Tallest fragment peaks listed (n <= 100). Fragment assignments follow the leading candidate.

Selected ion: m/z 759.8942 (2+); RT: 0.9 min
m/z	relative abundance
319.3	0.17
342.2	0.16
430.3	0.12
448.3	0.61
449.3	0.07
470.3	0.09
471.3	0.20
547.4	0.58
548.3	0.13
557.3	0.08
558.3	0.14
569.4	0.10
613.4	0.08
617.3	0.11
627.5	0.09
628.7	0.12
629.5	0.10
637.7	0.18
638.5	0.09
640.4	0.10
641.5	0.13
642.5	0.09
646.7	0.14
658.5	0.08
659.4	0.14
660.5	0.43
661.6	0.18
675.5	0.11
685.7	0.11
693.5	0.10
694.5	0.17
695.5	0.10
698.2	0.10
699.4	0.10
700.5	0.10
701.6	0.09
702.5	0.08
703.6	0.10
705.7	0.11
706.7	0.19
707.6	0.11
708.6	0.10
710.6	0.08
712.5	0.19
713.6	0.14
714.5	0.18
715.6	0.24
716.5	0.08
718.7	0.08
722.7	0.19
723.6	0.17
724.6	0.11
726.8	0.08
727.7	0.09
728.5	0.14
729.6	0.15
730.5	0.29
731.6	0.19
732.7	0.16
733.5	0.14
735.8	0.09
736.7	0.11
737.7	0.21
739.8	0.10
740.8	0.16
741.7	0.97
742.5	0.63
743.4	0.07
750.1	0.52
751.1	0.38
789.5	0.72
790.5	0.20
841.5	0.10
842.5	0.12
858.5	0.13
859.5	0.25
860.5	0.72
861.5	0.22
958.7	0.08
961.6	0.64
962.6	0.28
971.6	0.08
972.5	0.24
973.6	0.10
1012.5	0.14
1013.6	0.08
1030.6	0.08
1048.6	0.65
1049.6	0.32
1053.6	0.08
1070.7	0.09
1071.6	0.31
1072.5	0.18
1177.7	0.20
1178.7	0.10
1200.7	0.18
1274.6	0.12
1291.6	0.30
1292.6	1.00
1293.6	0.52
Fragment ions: 319.3 y3, 448.3 y4, 547.4 y5, 660.5 y6, 789.5 y7, 860.5 y8, 961.6 y9, 1048.6 y10, 1177.7 y11, 1292.6 y12, 703.6 y13^2, 342.2 b3, 471.3 b4, 558.3 b5, 659.4 b6, 730.5 b7, 859.5 b8, 972.5 b9, 1071.6 b10, 1200.7 b11, 1030.6 y10-H2O, 841.5 b8-H2O, 1053.6 b10-H2O, 449.3 y4 M+1, 548.3 y5 M+1, 661.6 y6 M+1, 790.5 y7 M+1, 861.5 y8 M+1, 962.6 y9 M+1, 973.6 b9 M+1, 1049.6 y10 M+1, 1072.5 b10 M+1, 1178.7 y11 M+1, 1293.6 y12 M+1
First choice: LIDQ(+0.98)STAEIVETAK, almost certain
Bonds covered: 11 of 13
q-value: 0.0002
Neutral mass: 1517.774 Da
Stretches of unproven order: T12-K14

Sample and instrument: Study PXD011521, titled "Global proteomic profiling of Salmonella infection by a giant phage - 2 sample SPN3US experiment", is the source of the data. Cleaved with trypsin. Spectrometer: LTQ Orbitrap Velos. The fragment scans are low resolution (about ±0.5 m/z).